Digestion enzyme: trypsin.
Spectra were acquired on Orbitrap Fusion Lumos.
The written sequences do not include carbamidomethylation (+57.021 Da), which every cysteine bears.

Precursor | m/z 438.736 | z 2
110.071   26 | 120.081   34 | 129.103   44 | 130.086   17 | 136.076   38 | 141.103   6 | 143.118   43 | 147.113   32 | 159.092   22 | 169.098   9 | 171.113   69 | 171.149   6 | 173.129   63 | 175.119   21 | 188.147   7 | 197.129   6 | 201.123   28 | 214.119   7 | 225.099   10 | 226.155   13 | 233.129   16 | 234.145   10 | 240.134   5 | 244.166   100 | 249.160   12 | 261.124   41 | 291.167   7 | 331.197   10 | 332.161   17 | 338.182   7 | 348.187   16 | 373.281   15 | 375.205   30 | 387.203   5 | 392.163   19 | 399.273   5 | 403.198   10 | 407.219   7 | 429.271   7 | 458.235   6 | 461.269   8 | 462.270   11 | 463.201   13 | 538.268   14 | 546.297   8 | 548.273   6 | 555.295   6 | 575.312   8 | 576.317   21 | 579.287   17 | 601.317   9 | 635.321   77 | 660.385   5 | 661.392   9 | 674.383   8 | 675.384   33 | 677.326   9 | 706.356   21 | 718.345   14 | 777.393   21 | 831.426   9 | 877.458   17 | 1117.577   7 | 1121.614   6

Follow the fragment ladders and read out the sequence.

A neutral mass of 875.457 Da follows from the precursor at m/z 438.736 with charge 2+.

y ions, from the C-terminus, starting at water plus a proton (19.018):
y1 147.113: +128.095 = K
y2 244.166: +97.053 = P
y3 375.205: +131.039 = M
y4 538.268: +163.063 = Y
y5 635.321: +97.053 = P
y6 706.356: +71.035 = A
y7 777.393: +71.037 = A
Last y ion to whole peptide (MH+): 99.07 = V

The matched peptide is VAAPYMPK, calculated mass 875.458 Da.

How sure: very strong
Fragment matches:
y1-H2O	129.103
y1-NH3	130.086
imm. Y	136.076
internal-AP-CO	141.103
a2	143.118
y1	147.113
internal-AP	169.098
b2	171.113
y2-H2O	226.155
internal-AAP	240.134
y2	244.166
y4-NH3^2	261.124
internal-APY	332.161
y3	375.205
internal-PYM	392.163
internal-AAPY	403.198
internal-APYM	463.201
y4	538.268
y5	635.321
y6	706.356
y7	777.393